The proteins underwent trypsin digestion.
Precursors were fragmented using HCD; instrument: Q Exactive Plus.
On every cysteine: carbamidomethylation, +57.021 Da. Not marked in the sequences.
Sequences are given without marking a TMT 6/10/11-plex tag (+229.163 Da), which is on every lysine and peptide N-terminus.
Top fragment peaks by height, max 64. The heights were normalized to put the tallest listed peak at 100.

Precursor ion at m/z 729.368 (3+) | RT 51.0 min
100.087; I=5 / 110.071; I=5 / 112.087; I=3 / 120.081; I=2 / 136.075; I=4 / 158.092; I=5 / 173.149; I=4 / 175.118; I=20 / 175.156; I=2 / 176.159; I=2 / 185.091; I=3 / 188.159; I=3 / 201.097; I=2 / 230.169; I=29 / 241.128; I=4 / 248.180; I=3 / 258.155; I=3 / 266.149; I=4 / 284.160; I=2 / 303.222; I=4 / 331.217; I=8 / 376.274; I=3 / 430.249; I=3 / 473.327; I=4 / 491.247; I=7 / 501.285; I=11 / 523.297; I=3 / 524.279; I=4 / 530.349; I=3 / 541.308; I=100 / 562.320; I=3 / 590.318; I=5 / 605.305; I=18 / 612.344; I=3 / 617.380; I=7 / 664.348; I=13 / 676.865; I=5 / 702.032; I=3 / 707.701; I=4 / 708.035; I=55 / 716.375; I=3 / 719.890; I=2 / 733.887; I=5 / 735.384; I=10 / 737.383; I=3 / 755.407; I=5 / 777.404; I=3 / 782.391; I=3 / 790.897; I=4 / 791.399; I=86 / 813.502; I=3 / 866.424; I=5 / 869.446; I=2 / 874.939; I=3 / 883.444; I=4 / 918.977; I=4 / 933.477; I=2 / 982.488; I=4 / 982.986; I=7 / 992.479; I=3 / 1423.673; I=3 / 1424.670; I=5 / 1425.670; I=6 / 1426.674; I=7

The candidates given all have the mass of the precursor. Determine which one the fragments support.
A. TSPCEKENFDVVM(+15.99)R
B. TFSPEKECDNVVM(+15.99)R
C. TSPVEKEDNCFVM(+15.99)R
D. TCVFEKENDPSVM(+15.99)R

D, TCVFEKENDPSVM(+15.99)R. Matched ions (b and y): 4 for A, 4 for B, 3 for C and 12 for D.

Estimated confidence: 0.99
Peak labels:
175.12: y1 +R
605.31: y5
331.22: b1 +T
491.25: b2 +C
590.32: b3 +V
737.38: b4 +F
866.42: b5 +E
612.34: b6^2 +K
676.87: b7^2 +E
733.89: b8^2 +N
791.40: b9^2 +D
883.44: b11^2 +PS
158.09: y1-NH3
258.16: y2-CH4SO
541.31: y5-CH4SO
782.39: b9-H2O^2
303.22: a1
562.32: a3
708.04: p-CH4SO^3
266.15: int PSV-H2O
284.16: int PSV
716.38: int KEND
112.09: immonium R-NH3
120.08: immonium F
230.17: intact tag